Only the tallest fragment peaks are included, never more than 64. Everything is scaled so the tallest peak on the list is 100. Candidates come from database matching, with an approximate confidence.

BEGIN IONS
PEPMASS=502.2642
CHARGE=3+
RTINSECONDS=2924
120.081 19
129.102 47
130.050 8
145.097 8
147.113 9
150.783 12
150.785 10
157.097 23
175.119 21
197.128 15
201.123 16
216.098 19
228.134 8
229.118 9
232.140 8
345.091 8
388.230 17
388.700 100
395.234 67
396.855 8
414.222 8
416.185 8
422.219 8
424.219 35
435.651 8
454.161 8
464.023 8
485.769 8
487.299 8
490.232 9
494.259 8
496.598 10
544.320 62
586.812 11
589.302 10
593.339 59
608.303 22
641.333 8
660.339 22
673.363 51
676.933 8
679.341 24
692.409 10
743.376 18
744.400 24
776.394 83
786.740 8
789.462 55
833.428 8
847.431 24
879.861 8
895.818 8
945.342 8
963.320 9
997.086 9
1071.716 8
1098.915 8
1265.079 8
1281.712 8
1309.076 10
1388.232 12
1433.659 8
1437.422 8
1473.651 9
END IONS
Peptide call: KMTEVATAEGVNVR 99%
Elemental formula: C62H109N19O22S
Calculated monoisotopic mass: 1503.7715 Da
Mass error: -0.5 ppm
Explained intensity: 21%
Bonds covered: 9 of 13
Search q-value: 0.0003
Source protein: Adenosine kinase (CHLRE_03g204601v5, A0A2K3DZ72)
Protein positions: 12-25
Precursor neutral mass: 1503.771 Da
Order not fixed by the main ion series: K1-E4, N12-V13
Marked peaks:
175.119	y1
388.230	y3
414.222	y8-H2O++
487.299	y4
490.232	b4
544.320	y5
589.302	b5
660.339	b6
673.363	y6
743.376	b7-H2O
744.400	y7

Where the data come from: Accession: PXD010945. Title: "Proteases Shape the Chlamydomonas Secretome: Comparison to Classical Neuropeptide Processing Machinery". Derived from Chlamydomonas reinhardtii. Sample conditions: material: soluble secretome of mating gametes; extract: SDS-PAGE gel slice, tryptic digest. Proteins were proteolysed with trypsin. The mass spectrometer was Orbitrap Fusion.